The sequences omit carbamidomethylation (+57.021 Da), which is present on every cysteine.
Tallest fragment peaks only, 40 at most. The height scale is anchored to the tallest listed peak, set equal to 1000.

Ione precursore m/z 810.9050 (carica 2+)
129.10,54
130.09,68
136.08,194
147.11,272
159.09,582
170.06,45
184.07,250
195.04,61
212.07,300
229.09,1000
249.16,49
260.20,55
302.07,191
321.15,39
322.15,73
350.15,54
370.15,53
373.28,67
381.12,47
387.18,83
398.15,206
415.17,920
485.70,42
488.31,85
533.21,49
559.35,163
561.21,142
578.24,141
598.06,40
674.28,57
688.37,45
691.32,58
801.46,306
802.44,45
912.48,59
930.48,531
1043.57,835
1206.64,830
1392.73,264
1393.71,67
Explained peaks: 229.09 -> b2, 415.17 -> b3, 1043.57 -> y9, 1206.64 -> y10, 159.09 -> imm(W), 930.48 -> y8, 212.07 -> b2-NH3, 147.11 -> y1, 1392.73 -> y11, 398.15 -> b3-NH3, 136.08 -> imm(Y), 559.35 -> y5, 561.21 -> b4-NH3, 578.24 -> b4, 488.31 -> y4, 387.18 -> a3, 322.15 -> internal-WY-CO, 130.09 -> y1-NH3, 373.28 -> y3, 912.48 -> y8-H2O, 691.32 -> b5, 260.20 -> y2, 350.15 -> internal-WY, 129.10 -> y1-H2O
Sequences that fit:
* NNWYLENQADLIK, 99%
Molecular formula: C73H109N19O23; Calculated mass: 1619.7944 Da; Bond coverage: 9 of 12; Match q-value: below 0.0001; Source protein: NAD(P)-dependent oxidoreductase (BSQ49_11065, A0A3S6QWX8); Taxon: Liquorilactobacillus hordei; Precursor neutral mass: 1619.795 Da; Residues whose order the peaks leave open: E6-Q8

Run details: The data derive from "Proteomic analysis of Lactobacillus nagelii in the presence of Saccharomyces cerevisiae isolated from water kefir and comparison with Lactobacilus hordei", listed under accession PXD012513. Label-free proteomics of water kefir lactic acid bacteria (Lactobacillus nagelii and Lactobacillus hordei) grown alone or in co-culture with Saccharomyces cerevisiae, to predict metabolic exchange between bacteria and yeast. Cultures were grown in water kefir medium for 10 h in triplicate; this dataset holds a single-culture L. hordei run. Sample conditions: organism: Liquorilactobacillus hordei; strain: TMW 1.1822; material: whole culture cells; treatment: none (single culture); time: 10 hour; medium: water kefir medium. Proteolysis was carried out with trypsin. MS/MS on Q Exactive HF, fragmentation by HCD.